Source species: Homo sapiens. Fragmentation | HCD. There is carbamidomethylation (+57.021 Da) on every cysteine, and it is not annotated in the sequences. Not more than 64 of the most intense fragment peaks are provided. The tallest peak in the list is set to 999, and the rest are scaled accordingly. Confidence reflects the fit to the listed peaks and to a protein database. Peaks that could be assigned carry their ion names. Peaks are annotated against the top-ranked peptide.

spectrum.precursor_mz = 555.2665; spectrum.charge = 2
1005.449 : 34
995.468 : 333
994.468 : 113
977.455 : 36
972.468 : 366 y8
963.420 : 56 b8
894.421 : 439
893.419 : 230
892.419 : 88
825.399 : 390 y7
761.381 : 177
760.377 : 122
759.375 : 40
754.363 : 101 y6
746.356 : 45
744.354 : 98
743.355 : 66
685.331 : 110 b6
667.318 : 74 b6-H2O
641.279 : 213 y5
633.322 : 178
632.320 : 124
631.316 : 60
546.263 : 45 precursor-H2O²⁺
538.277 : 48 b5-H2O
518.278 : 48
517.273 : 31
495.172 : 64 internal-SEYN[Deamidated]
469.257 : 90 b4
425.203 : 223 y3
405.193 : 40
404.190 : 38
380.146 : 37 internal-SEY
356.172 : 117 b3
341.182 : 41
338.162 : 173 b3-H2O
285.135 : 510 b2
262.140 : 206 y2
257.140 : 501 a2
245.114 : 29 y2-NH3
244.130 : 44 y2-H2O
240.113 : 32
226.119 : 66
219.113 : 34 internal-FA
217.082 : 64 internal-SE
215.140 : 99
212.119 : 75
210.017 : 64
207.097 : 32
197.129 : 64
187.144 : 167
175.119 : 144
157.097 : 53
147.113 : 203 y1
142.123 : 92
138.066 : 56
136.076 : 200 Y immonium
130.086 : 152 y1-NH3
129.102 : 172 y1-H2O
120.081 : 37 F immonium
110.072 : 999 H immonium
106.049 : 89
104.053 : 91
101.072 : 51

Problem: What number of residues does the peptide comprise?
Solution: 9 residues.

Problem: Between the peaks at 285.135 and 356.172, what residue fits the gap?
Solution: The gap is 71.037, which matches alanine (A), residue mass 71.037.

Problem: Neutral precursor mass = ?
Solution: 1108.518 Da; that is (m/z − 1.00728) times 2.

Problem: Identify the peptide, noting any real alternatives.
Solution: HFAISEYN[Deamidated]K (99%)

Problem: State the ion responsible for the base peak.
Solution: The ion H immonium gives the peak at m/z 110.072; it corresponds to the immonium ion of histidine.

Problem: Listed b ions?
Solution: b2, b3, b4, b6 and b8.

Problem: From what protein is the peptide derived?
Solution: Cystatin-S (CST4, P01036), residues 49 to 57 (shared; other genes: 1).